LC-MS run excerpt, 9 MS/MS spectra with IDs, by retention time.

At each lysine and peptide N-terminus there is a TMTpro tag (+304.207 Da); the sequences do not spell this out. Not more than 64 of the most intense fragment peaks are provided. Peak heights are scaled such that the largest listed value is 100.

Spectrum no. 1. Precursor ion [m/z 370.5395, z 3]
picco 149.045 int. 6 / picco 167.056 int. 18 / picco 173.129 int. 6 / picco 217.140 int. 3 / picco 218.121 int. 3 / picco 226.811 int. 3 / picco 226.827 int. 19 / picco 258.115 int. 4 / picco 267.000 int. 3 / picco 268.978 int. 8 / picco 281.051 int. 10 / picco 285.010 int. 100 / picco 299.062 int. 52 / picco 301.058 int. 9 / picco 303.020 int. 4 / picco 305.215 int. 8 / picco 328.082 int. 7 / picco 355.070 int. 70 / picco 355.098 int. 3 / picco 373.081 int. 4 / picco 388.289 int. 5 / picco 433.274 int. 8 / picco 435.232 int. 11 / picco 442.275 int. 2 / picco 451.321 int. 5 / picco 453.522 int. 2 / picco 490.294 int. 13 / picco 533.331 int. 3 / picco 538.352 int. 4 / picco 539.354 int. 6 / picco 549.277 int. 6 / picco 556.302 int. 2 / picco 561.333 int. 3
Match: QGANPYR
Est. probability: 0.90
Fragment matches: y3++ = 218.12, tag ion = 305.22, b1 = 433.27, y3 = 435.23, b2 = 490.29, a3 = 533.33, y4 = 549.28, b3 = 561.33

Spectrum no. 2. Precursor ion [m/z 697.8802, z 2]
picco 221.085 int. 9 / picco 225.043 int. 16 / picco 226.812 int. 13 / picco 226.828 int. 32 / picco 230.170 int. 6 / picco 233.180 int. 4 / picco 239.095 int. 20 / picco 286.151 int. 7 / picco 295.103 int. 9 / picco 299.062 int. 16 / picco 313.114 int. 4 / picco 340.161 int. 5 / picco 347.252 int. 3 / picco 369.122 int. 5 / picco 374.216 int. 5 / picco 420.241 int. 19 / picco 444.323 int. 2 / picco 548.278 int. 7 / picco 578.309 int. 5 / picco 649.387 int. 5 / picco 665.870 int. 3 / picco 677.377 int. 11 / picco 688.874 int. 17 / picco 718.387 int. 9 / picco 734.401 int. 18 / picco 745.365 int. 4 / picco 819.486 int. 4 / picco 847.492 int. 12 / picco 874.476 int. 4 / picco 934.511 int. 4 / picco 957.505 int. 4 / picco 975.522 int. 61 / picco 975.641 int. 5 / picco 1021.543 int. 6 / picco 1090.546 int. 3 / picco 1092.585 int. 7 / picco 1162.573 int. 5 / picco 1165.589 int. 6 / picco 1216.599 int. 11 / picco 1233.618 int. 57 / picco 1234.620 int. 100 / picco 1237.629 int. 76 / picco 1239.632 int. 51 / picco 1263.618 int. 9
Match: DTGVGISSAQR
Est. probability: 0.99
Fragment matches: y2-NH3 = 286.15, y3 = 374.22, b1 = 420.24, y5 = 548.28, b3 = 578.31, a4 = 649.39, b4 = 677.38, parent-H2O++ = 688.87, y7 = 718.39, b5 = 734.40, a6 = 819.49, b6 = 847.49, y9 = 874.48, b7 = 934.51, y10-H2O = 957.51, y10 = 975.52, b8 = 1021.54, b9 = 1092.59

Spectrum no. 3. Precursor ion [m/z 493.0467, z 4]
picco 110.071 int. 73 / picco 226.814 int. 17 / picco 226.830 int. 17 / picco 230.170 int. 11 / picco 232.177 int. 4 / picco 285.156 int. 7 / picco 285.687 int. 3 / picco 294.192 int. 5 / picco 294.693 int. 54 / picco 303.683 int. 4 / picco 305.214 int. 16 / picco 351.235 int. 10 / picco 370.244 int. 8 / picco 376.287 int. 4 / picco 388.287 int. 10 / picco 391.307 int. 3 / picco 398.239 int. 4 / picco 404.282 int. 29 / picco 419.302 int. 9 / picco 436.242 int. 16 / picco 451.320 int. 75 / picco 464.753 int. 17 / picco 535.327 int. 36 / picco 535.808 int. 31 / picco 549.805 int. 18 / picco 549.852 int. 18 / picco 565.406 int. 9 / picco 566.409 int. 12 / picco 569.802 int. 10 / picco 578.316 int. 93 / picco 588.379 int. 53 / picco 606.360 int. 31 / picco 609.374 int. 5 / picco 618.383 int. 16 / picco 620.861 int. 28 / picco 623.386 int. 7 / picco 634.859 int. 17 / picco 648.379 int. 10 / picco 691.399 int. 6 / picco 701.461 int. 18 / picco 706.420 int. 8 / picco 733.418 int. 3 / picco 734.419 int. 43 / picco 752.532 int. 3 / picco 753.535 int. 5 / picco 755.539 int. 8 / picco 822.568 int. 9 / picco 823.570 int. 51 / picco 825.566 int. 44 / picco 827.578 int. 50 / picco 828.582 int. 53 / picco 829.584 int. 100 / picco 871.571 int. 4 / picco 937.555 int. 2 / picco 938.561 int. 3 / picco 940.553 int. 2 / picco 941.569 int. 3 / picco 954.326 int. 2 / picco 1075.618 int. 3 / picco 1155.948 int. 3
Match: VMAQHGGLGIIHK
Est. probability: 0.99
Fragment matches: imm H = 110.07, int. GGLG = 285.16, y2++ = 294.69, tag ion = 305.21, y3++ = 351.24, a1 = 376.29, b1 = 404.28, b5++ = 436.24, y1 = 451.32, b6++ = 464.75, b2 = 535.33, b8++ = 549.81, y8++ = 549.85, b9-NH3++ = 569.80, b9++ = 578.32, y2 = 588.38, b3 = 606.36, y9++ = 618.38, b10++ = 634.86, b11++ = 691.40, y3 = 701.46, a4 = 706.42, b4 = 734.42, y5 = 871.57

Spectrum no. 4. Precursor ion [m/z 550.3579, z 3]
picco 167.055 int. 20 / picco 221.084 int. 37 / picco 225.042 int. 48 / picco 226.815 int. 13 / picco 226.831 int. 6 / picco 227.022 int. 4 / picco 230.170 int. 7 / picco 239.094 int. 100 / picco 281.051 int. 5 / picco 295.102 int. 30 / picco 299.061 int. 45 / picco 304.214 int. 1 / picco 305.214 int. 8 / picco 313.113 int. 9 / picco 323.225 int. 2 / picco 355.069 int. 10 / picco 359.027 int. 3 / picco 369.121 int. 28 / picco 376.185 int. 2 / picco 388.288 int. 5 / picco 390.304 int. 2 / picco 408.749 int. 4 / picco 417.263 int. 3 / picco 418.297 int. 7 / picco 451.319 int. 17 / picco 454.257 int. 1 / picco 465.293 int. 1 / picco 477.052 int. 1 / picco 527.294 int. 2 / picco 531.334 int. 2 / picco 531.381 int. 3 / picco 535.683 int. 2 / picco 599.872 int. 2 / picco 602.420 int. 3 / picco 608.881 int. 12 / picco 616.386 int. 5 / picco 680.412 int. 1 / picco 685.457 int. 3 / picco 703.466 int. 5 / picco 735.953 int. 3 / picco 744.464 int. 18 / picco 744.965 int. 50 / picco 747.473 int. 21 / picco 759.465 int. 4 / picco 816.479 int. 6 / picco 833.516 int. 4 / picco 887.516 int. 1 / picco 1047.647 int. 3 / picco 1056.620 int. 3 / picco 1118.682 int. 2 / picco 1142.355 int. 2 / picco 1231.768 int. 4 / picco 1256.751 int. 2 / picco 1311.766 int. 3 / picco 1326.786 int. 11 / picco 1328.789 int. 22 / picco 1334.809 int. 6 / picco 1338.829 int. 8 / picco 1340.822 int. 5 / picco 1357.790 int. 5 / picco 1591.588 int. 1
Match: ILATLPERK
Est. probability: 0.90
Fragment matches: y2++ = 304.21, tag ion = 305.21, a1 = 390.30, y4-NH3++ = 408.75, y4++ = 417.26, b1 = 418.30, y1 = 451.32, y5-NH3++ = 465.29, b2 = 531.38, b8++ = 599.87, b3 = 602.42, y8++ = 616.39, b4-H2O = 685.46, b4 = 703.47, y4 = 833.52, y6 = 1047.65, y7 = 1118.68, y8 = 1231.77

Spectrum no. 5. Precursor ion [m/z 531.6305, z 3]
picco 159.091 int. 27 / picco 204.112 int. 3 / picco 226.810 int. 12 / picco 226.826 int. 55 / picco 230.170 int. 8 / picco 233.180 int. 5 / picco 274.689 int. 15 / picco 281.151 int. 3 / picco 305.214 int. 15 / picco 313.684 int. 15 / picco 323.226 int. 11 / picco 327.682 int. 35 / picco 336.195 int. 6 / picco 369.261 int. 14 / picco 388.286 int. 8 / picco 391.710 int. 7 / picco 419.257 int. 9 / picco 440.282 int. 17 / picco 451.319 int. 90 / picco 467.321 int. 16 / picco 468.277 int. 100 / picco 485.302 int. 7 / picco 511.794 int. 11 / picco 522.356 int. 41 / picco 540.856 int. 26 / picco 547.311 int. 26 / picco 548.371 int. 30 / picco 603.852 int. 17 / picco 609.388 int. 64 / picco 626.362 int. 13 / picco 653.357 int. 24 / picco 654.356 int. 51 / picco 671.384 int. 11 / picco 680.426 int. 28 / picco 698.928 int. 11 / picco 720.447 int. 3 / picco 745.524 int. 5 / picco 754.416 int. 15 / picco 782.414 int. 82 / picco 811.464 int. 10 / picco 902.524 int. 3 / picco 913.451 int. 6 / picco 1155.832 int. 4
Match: YWQMASAK
Est. probability: 0.99
Fragment matches: imm W = 159.09, tag ion = 305.21, a1 = 440.28, y1 = 451.32, b1 = 468.28, y2 = 522.36, y3 = 609.39, a2 = 626.36, b2 = 654.36, y4 = 680.43, a3 = 754.42, b3 = 782.41, y5 = 811.46, b4 = 913.45

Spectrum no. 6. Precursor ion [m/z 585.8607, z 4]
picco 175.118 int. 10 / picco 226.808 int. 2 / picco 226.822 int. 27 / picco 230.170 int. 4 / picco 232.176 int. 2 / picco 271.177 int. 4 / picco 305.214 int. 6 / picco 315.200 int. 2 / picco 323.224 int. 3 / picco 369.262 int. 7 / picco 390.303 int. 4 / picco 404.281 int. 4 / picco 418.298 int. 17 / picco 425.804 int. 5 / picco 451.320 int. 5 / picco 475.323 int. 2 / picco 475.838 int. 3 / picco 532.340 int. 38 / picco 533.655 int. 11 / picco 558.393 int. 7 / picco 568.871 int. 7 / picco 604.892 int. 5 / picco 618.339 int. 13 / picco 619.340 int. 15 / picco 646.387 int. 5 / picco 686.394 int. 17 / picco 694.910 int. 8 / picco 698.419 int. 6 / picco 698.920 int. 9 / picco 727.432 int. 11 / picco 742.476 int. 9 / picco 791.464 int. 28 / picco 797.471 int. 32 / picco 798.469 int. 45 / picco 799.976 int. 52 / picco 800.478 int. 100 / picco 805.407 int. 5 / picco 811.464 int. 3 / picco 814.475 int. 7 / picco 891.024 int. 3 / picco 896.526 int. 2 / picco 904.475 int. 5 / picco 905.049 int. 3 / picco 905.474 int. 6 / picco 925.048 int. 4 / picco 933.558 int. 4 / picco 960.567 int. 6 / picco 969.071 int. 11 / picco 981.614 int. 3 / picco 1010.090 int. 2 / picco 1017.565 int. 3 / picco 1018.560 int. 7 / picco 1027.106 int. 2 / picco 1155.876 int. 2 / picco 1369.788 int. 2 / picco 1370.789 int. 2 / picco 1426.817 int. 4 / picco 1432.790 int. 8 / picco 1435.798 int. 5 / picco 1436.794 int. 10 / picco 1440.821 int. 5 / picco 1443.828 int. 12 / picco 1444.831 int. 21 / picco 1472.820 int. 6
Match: VAGPIPLPTRINRYTVLR
Est. probability: 0.90
Fragment matches: y1 = 175.12, y2-NH3 = 271.18, tag ion = 305.21, y3-H2O = 369.26, b1 = 404.28, b2 = 475.32, b3 = 532.34, y13+++ = 533.66, y10++ = 646.39, y11-NH3++ = 686.39, y11++ = 694.91, b5 = 742.48, y13-NH3++ = 791.46, y13++ = 799.98, y13++ isotope = 800.48, y15-NH3++ = 896.53, y15++ = 905.05, y16-NH3++ = 925.05, y16++ = 933.56, y17-NH3++ = 960.57, y17++ = 969.07, b16++ = 1027.11, y11-H2O = 1370.79

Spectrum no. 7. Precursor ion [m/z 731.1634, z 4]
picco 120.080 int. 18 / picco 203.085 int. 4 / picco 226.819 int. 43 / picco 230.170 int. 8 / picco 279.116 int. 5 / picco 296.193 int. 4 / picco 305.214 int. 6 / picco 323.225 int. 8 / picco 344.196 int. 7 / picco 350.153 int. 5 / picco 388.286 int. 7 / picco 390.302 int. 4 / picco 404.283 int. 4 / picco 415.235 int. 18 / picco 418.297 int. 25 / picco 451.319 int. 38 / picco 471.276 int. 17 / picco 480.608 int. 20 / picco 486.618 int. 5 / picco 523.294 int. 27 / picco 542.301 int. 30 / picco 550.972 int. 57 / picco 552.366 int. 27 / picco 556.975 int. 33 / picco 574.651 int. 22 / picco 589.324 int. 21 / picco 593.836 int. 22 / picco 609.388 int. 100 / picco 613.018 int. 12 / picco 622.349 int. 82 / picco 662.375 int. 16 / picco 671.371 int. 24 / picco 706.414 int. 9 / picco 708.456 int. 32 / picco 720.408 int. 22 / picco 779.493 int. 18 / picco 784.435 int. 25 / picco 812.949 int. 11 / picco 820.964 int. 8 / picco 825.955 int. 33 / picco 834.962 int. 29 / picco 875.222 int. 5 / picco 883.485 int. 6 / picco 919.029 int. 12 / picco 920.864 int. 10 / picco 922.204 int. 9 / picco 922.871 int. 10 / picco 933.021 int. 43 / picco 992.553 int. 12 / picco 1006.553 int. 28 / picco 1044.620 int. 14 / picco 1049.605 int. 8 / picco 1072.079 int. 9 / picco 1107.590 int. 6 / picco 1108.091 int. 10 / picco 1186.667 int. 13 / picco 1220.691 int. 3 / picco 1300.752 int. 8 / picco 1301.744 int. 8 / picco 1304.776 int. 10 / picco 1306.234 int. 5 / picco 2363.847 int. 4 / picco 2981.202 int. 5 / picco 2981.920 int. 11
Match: RATLMTAHGPVQTPVFMAVGTK
Est. probability: 0.99
Fragment matches: imm F = 120.08, int. MA = 203.09, int. FM = 279.12, y3-H2O++ = 296.19, tag ion = 305.21, int. PVF = 344.20, int. FMA = 350.15, b9+++ = 415.24, y1 = 451.32, b11+++ = 480.61, b12+++ = 523.29, y2 = 552.37, b13+++ = 556.98, b14+++ = 589.32, b8++ = 593.84, y3 = 609.39, b9++ = 622.35, b16+++ = 671.37, y4 = 708.46, b11++ = 720.41, y5 = 779.49, b12++ = 784.44, b13-H2O++ = 825.96, b13++ = 834.96, b14++ = 883.49, b15++ = 933.02, b16++ = 1006.55, b7 = 1049.61, b17++ = 1072.08, b18++ = 1107.59, b18++ isotope = 1108.09, b8 = 1186.67

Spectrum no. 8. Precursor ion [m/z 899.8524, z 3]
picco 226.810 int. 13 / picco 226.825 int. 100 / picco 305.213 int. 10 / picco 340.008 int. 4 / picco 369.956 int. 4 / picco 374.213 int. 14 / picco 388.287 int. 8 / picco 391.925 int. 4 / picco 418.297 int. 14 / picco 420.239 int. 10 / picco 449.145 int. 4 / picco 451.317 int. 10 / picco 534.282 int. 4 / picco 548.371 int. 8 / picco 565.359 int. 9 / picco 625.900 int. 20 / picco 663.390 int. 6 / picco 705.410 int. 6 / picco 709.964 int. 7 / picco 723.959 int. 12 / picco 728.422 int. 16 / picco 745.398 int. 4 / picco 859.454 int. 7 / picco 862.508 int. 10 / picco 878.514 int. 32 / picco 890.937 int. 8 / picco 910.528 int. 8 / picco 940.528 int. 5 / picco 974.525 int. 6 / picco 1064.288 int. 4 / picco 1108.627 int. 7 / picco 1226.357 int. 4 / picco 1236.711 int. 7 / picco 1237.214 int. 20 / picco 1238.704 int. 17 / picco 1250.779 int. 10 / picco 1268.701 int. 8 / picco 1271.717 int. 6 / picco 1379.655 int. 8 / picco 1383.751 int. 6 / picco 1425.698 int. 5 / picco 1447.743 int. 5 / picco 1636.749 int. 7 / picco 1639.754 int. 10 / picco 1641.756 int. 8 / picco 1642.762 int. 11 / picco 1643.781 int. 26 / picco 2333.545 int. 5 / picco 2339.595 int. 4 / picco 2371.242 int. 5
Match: IAESIKPVYNM(+15.99)VYNK
Est. probability: 0.99
Fragment matches: tag ion = 305.21, b1 = 418.30, y1 = 451.32, y2 = 565.36, b6++ = 625.90, b4 = 705.41, b8++ = 723.96, y3 = 728.42, b10++ = 862.51, parent-CH4SO+++ = 878.51, y5-CH4SO = 910.53, y10++ = 940.53, y5 = 974.53, b6 = 1250.78, y9-CH4SO = 1383.75, y9 = 1447.74

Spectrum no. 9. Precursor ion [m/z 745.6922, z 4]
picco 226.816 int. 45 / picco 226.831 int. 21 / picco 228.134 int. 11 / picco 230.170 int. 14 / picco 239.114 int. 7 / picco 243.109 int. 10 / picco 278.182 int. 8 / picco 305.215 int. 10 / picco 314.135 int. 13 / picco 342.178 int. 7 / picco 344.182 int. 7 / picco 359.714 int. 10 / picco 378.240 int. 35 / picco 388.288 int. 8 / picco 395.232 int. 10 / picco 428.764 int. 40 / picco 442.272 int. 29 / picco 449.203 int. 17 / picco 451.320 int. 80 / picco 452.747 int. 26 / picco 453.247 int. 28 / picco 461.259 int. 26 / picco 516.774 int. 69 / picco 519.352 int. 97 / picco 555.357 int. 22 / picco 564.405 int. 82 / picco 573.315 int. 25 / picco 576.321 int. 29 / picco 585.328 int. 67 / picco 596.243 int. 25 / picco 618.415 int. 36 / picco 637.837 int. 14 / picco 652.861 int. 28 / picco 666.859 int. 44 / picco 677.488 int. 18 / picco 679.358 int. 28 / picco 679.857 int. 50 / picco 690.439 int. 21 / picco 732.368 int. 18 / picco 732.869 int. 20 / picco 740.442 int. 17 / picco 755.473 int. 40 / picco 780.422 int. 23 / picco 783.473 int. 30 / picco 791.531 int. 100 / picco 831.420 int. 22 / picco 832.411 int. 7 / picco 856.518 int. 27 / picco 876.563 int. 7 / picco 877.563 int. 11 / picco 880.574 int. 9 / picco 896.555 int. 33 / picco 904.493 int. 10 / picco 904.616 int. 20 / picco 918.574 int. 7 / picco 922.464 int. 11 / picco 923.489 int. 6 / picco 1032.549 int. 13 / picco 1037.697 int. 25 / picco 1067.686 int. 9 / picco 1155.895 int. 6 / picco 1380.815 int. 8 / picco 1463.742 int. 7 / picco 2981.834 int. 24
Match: HIYADQIETLLNQVPGKK
Est. probability: 0.99
Fragment matches: b2++ = 278.18, tag ion = 305.22, int. NQV = 342.18, int. IET = 344.18, b3++ = 359.71, b4++ = 395.23, b1 = 442.27, y1 = 451.32, b5++ = 452.75, b5++ isotope = 453.25, b6++ = 516.77, y4++ = 519.35, b2 = 555.36, b7++ = 573.32, b8++ = 637.84, b9-H2O++ = 679.36, b9-NH3++ = 679.86, b5 = 904.49, b6 = 1032.55, y4 = 1037.70
Likely co-fragmented peptide: VTLHTPTDYIGGILK [z=3] - y2 = 564.41, b3 = 618.42, y3 = 677.49, b4 = 755.47, y5 = 791.53, b5 = 856.52, y6 = 904.62, y7 = 1067.69, y10 = 1380.82

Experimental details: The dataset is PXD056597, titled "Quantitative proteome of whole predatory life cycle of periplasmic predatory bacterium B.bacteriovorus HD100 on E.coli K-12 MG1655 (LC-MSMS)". Sample source (organism): Bdellovibrio bacteriovorus HD100. The study measures the proteome of the predatory bacterium Bdellovibrio bacteriovorus HD100 across its whole predatory life cycle on Escherichia coli K-12 MG1655 prey, sampling from 15 min to 7 h after mixing, plus attack-phase predator and prey-only controls. Each biological replicate (five in total) was TMTpro 18-plex labelled with a pooled reference, then fractionated at high pH before LC-MS/MS. Sample conditions: strain: HD100 and K-12 MG1655; material: cell pellet; genotype: wild type; medium: Ca/HEPES buffer. Cleaved with trypsin. Instrument used: Orbitrap Fusion Lumos.